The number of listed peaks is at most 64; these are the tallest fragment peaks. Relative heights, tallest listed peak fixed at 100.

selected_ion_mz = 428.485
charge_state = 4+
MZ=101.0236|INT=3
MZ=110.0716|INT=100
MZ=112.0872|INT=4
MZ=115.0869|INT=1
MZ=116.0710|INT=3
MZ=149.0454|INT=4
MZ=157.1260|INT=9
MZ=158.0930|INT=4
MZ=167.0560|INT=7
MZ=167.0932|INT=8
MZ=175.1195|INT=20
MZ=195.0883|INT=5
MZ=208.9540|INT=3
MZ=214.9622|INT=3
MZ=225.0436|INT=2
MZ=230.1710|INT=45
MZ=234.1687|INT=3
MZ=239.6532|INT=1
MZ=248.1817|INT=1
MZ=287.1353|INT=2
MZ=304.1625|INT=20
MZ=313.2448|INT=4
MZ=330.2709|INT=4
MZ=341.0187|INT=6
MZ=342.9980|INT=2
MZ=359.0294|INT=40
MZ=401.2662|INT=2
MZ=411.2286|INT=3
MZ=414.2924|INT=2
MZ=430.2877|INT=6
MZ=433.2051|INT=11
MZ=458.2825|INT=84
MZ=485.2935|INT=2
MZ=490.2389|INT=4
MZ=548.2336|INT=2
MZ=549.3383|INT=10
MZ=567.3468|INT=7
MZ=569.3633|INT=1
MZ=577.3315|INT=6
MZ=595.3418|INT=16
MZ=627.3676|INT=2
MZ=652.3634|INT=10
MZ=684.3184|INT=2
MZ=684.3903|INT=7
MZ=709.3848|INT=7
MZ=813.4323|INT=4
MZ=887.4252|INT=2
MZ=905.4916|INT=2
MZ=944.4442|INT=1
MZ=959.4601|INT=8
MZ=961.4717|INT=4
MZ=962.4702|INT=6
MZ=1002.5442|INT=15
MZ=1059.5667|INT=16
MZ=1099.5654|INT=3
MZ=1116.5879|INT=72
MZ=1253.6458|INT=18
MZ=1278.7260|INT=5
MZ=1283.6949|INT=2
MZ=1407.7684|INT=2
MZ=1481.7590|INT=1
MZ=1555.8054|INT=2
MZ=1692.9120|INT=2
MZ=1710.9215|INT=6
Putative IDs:
* [TMT6plex]-K[Succinyl]HGGPK[TMT6plex]DEER (fairly confident, 90%)
Modified residues: a TMT 6/10/11-plex tag on the N-terminus, succinylation on K1 and a TMT 6/10/11-plex tag on K6; Bond coverage: 9 of 9; Observed mass: 1709.911 Da; Stretches of unproven order: none
Assigned peaks:
110.07,imm H
112.09,imm R-NH3
158.09,y1-NH3
167.09,int. HG-CO
175.12,y1
195.09,int. HG
230.17,whole tag
287.14,y2-NH3
304.16,y2
430.29,a1
433.21,y3
458.28,b1
548.23,y4
567.35,a2
569.36,int. GGPK[TMT6plex]
577.33,b2-H2O
595.34,b2
627.37,int. GPK[TMT6plex]D
652.36,b3
709.38,b4
905.49,y5
1002.54,y6
1059.57,y7
1099.57,y8-NH3
1116.59,y8
1253.65,y9
1278.73,b7
1407.77,b8
1710.92,parent

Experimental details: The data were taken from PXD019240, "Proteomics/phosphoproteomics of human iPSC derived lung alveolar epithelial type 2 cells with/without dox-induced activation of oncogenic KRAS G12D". The origin of the sample is Homo sapiens. Sample details: strain: iPSC line with NKX2-1 GFP and SFTPC tdTomato reporters; material: iPSC-derived alveolar epithelial type 2 cells; genotype: doxycycline-inducible KRAS G12D in AAVS1; extract: whole proteome; tmt mix: doxycycline vs vehicle. The digestion used trypsin. Measured on Q Exactive HF-X. Multiply charged fragments may be listed at their singly charged m/z, since the data were charge-deconvoluted.